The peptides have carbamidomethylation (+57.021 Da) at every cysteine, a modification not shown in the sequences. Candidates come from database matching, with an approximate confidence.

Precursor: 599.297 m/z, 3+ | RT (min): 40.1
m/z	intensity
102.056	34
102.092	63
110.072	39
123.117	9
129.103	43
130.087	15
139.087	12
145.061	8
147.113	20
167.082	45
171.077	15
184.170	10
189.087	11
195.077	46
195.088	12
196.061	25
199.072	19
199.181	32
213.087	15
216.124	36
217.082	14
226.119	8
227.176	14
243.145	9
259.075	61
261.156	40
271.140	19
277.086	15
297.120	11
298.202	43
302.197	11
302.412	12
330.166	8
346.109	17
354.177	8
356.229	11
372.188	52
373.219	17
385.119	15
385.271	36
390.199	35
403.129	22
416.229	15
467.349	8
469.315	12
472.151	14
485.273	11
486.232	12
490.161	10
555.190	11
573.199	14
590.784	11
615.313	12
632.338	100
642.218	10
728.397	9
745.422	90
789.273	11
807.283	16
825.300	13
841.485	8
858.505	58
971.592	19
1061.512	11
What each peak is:
- 147.113: y1
- 261.156: y2
- 390.199: y3
- 632.338: y4
- 745.422: y5
- 373.219: y5^2
- 858.505: y6
- 971.592: y7
- 277.086: b2
- 825.300: b8
- 129.103: y1-H2O
- 130.087: y1-NH3
- 243.145: y2-H2O
- 372.188: y3-H2O
- 615.313: y4-NH3
- 728.397: y5-NH3
- 841.485: y6-NH3
- 213.087: b2-CH4SO
- 259.075: b2-H2O
- 346.109: b3-H2O
- 403.129: b4-H2O
- 490.161: b5-H2O
- 807.283: b8-H2O
- 102.056: a1
- 145.061: int. SG
- 171.077: int. ST-H2O
- 189.087: int. ST
- 199.072: int. SE-H2O
- 199.181: int. LL-CO
- 217.082: int. SE
- 227.176: int. LL
- 330.166: int. SEL
- 356.229: int. IK(+114.04)
- 469.315: int. LIK(+114.04)
- 485.273: int. IK(+114.04)E
- 486.232: int. K(+114.04)EN
Suggested sequence: EM(+15.99)SGSTSELLIK(+114.04)ENK 0.99
Elemental formula: C73H126N20O30S; Calculated monoisotopic mass: 1794.8669 Da; Bonds covered: 8 of 14; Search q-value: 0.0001; Source protein: E3 ubiquitin-protein ligase RAD18 (RAD18, Q9NS91); Location: 140-154; Protein's organism: Homo sapiens; Measured neutral mass: 1794.869 Da

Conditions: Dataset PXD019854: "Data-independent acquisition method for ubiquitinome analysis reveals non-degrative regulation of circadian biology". The sample was taken from Homo sapiens. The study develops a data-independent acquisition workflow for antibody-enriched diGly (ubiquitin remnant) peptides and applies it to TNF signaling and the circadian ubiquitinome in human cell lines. Digestion of the proteins employed trypsin. The measurements used Q Exactive as the mass spectrometer and HCD for fragmentation.